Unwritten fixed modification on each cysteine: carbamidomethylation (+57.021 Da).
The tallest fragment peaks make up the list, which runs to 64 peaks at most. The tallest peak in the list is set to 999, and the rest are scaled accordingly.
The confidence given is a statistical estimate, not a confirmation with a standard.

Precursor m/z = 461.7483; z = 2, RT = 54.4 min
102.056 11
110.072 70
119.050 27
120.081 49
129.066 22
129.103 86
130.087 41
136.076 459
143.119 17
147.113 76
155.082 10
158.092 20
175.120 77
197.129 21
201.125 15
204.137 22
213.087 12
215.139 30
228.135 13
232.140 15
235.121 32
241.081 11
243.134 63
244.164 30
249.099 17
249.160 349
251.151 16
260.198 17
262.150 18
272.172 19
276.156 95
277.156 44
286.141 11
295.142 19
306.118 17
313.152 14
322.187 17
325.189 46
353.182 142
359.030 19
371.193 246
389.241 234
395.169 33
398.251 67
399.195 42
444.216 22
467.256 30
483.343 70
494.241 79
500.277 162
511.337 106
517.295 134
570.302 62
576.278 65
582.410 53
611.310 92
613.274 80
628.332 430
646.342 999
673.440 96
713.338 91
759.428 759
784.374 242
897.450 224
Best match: YLEQLEK [near certain]
Mods: none
Calculated monoisotopic mass: 921.4807 Da
Cleavages seen: 6 of 6
Measured neutral mass: 921.482 Da
Residues the ladder does not order: none
What each peak is: y1 +K = 147.113 | y2 +E = 276.156 | y3 +L = 389.241 | y4 +Q = 517.295 | y5 +E = 646.342 | y6 +L = 759.428 | b2 +YL = 277.156 | y1-18 = 129.103 | y1-17 = 130.087 | y4-17 = 500.277 | y5-18 = 628.332 | a2 = 249.160 | internal-LE-28 = 215.139 | internal-LE = 243.134 | internal-LEQ-18 = 353.182 | internal-LEQ = 371.193 | immonium E = 102.056 | immonium Y = 136.076
Likely interfering peptide: RQLIVPPHLAHGESGAR (4+, m/z 460.26): y1 = 175.120 | b3 = 398.251 | b4 = 511.337 | y6 = 576.278 | y7 = 713.338 | y8 = 784.374

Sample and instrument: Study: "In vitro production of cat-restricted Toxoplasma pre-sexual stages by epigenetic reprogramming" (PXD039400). Species in the dataset: Homo sapiens and Toxoplasma gondii RH. Sample details: strain: RH AP2XII-1 mAID / AP2XI-2 mAID; material: infected human foreskin fibroblast cells; genotype: AP2XII-1 and AP2XI-2 conditional double knockdown (auxin-inducible degron); treatment: indole-3-acetic acid (AP2 depletion); time: 48 h; medium: DMEM with 10% fetal bovine serum. Protease used: trypsin. What were the spectra measured on? Q Exactive HF.